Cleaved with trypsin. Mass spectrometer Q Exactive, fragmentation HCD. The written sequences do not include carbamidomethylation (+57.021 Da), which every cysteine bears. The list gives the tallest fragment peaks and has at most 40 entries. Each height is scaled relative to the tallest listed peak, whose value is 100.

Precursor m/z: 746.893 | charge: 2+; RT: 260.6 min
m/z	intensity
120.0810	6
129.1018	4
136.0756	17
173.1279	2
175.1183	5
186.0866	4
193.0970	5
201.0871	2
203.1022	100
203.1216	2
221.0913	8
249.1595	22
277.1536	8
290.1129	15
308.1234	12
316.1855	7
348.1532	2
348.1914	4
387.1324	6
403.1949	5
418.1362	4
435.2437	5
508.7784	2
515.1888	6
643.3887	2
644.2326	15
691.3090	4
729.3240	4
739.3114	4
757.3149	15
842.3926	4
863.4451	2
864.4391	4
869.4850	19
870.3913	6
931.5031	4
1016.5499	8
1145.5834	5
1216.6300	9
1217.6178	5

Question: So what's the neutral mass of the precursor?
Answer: Computed: 1491.771 Da. Method: (m/z − 1.00728) × 2.

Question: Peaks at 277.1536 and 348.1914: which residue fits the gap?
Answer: The peaks are 71.0378 apart, matching alanine (A) with residue mass 71.0371.

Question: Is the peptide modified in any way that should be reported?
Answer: None.

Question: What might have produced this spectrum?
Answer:
- YIAEFPELQNLR, 99%

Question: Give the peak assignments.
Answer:
mz,ion
249.1595,a_2
869.4850,y_7
136.0756,immonium Y
1216.6300,y_10
277.1536,b_2
1016.5499,y_8
120.0810,immonium F
435.2437,y_7^2
175.1183,y_1
1145.5834,y_9
348.1914,b_3
348.1532,AEF internal
643.3887,y_5
508.7784,y_8^2

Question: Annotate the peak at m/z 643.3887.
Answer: The peak at m/z 643.3887 is assigned to y_5, which represents the last 5 residues (LQNLR), charge 1+.